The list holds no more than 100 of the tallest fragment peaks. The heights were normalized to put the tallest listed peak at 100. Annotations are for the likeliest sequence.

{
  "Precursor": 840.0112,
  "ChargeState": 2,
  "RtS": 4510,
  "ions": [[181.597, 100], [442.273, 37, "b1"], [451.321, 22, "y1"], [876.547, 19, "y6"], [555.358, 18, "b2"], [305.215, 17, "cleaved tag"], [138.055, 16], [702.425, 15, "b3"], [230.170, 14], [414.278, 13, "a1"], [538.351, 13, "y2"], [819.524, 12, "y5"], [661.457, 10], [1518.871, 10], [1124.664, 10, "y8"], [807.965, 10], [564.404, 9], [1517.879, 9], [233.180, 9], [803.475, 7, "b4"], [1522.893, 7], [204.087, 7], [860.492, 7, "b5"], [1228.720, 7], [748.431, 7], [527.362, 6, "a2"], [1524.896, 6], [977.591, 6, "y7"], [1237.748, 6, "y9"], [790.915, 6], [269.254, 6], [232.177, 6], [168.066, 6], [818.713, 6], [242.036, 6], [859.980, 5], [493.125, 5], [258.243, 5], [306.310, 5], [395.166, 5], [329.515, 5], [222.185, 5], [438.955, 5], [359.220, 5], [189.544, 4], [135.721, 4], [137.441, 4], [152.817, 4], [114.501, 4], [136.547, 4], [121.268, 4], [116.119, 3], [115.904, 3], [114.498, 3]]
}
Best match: (tmtpro)-HLFTGPALSK(tmtpro) (near certain, 99%)
Theoretical neutral mass: 1678.0063 Da
Mass error: +0.9 ppm
Share of listed intensity explained: 38%
From protein: Fumarylacetoacetase (Fah, P35505)
Protein positions: 48-57
Measured neutral mass: 1678.008 Da

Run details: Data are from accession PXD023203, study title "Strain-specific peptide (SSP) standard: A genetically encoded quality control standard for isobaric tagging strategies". Origin (species): Mus musculus. Sample details: material: liver; mixed channels: liver from 8 mouse strains (129S1/SvImJ, A/J, C57BL/6J, CAST/EiJ, NOD/ShiLtJ, NZO/HlLtJ, PWK/PhJ, WSB/EiJ). Digestion enzyme: trypsin. Spectra were acquired by HCD fragmentation; the instrument was Orbitrap Eclipse.